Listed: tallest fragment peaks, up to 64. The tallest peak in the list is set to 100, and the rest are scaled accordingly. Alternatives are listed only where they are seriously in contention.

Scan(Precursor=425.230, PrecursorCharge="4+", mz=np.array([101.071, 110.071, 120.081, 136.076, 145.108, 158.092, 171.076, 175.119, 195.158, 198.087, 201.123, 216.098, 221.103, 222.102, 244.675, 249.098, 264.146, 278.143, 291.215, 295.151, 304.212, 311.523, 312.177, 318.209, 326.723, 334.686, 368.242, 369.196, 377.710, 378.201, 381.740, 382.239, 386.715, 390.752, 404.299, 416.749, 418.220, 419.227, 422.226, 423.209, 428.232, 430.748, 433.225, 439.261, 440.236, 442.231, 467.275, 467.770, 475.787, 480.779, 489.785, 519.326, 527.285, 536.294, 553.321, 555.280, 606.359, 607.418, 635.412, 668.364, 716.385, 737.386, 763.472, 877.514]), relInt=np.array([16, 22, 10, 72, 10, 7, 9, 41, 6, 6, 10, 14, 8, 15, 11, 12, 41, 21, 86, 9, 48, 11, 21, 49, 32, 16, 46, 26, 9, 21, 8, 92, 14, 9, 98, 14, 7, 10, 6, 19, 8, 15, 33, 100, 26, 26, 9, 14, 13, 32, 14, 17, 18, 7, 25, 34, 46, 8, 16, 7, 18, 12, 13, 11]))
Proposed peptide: [iTRAQ4plex]-SWHLSQVYLQHR
Chance of being right: 99%
Modified residues: an iTRAQ 4-plex tag on the N-terminus | Molecular formula: C75[13C]3H116N23[15N]O19 | Backbone bonds with an ion: 10 of 11 | Protein match: Alpha-N-acetylglucosaminidase (Naglu, O88325) | Location: 215-226 | Neutral mass: 1696.891 Da | Order not shown by the fragments: S1-W2
Fragment annotation:
* 175.119 = y1
* 312.177 = y2
* 440.236 = y3
* 553.321 = y4
* 716.385 = y5
* 418.220 = b2
* 555.280 = b3
* 278.143 = b3²⁺
* 668.364 = b4
* 334.686 = b4²⁺
* 378.201 = b5²⁺
* 442.231 = b6²⁺
* 158.092 = y1-NH3
* 295.151 = y2-NH3
* 422.226 = y3-H2O
* 423.209 = y3-NH3
* 536.294 = y4-NH3
* 737.386 = b5-H2O
* 369.196 = b5-H2O²⁺
* 433.225 = b6-H2O²⁺
* 527.285 = a3
* 101.071 = imm Q
* 110.071 = imm H
* 136.076 = imm Y
* 145.108 = tag ion

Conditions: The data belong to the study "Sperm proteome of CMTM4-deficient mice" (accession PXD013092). The biological source of the sample is Mus musculus. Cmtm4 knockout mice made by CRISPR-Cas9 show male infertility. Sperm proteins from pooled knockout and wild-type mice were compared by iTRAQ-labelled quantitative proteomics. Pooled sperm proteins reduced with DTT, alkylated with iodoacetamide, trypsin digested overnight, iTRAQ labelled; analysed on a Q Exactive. Conditions of this sample: material: sperm; itraq mix: Cmtm4 knockout and wild type. Enzyme: trypsin. Acquisition was done on Q Exactive.